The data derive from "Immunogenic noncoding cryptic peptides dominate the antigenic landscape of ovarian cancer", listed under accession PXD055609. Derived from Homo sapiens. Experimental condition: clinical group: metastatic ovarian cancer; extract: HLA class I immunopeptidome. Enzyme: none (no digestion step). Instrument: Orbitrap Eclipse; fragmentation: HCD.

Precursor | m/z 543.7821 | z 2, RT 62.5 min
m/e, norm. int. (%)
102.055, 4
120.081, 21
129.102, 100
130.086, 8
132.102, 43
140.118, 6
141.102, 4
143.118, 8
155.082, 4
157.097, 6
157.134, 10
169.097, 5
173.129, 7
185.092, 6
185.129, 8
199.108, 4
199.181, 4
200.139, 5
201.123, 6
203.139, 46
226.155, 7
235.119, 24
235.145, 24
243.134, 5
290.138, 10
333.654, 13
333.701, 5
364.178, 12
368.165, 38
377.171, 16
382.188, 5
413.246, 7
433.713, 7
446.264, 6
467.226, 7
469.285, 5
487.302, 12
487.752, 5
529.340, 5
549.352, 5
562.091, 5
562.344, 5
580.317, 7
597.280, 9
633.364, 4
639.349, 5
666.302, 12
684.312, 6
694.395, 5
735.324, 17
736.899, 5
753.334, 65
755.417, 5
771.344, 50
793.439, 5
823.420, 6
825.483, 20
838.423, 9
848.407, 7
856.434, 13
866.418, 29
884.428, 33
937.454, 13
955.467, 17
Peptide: HPFSQSSLAL
Confidence: near certain, 99%
Monoisotopic mass: 1085.5506 Da; Share of listed intensity explained: 53%; Source protein: Homeobox protein MOX-2 (MEOX2, P50222); Residues: 20-29; Protein's organism: Homo sapiens; Neutral mass: 1085.550 Da; Residues the ladder does not order: H1-P2, S4-Q5
Peak assignments:
120.081,Imm-F
132.102,y1
173.129,internal-SL-28
185.129,y2-18
201.123,internal-SL
203.139,y2
235.119,b2
290.138,b5-18^2+
333.654,b6-18^2+
364.178,b3-18
377.171,b7-18^2+
382.188,b3
433.713,b8-18^2+
597.280,b5
666.302,b6-18
684.312,b6
753.334,b7-18
771.344,b7
856.434,a8
866.418,b8-18
884.428,b8
937.454,b9-18
955.467,b9